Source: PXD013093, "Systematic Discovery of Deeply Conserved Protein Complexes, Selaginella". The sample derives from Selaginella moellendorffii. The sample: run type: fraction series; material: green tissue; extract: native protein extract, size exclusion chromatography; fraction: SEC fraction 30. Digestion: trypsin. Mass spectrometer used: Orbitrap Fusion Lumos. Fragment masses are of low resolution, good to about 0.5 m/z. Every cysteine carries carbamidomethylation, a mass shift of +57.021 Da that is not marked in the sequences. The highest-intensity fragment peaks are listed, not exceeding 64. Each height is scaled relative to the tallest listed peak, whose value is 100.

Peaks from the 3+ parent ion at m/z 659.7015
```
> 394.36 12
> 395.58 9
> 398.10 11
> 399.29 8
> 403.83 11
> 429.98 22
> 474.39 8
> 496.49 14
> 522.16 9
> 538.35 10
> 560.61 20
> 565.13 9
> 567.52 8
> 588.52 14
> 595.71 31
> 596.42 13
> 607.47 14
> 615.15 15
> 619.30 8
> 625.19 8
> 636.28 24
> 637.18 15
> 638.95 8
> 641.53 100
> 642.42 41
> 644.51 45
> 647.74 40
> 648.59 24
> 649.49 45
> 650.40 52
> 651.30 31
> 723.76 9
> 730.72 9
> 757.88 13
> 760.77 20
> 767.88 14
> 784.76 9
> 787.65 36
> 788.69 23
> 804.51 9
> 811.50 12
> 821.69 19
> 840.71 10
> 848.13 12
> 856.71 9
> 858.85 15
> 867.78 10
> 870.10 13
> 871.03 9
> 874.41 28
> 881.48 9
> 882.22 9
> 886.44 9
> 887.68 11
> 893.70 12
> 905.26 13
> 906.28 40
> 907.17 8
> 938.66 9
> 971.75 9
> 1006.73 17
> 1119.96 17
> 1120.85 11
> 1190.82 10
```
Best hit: GAAGLFFNEVLAPYLGIPK (fairly high)
Chemical formula: C96H145N21O24
Monoisotopic mass: 1976.0771 Da
Mass error: +2.8 ppm
Share of listed intensity explained: 19%
Cleavages seen: 5 of 18
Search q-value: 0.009
Neutral mass: 1976.083 Da
Ions assigned: 560.61: b11²⁺, 644.51: b13²⁺, 787.65: y7, 788.69: y7 iso1, 840.71: y8-H2O, 858.85: y8 or b17-H2O²⁺, 867.78: b17²⁺, 971.75: y9, 1006.73: b10, 1119.96: b11, 1120.85: b11 iso1, 1190.82: b12